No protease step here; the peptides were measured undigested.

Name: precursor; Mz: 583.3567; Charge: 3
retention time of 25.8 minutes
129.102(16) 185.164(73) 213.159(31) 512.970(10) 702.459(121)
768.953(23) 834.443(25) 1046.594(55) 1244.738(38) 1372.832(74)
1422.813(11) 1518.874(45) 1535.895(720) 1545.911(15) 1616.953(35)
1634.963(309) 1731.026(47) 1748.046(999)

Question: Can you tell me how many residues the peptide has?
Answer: Number of residues: 15.

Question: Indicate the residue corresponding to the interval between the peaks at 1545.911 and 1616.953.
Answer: Gap: 71.042 | Match: alanine (A) | Residue mass: 71.037

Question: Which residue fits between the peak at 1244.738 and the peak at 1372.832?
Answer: The gap comes to 128.094. The residue that fits is lysine (K), residue mass 128.095.

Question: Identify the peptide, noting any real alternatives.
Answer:
* IVYKIRSADKRSKAL	99%

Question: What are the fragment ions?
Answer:
- y6, 702.459
- y11, 1244.738
- y12, 1372.832
- y13, 1535.895
- y14, 1634.963
- b2, 213.159
- b9, 1046.594
- b13, 1545.911
- b14, 1616.953
- y13-NH3, 1518.874
- a2, 185.164
- precursor, 1748.046

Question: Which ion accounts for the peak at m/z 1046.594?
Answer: Ion: b9. m/z: 1046.594. Corresponds to the first 9 residues (IVYKIRSAD), charge 1+.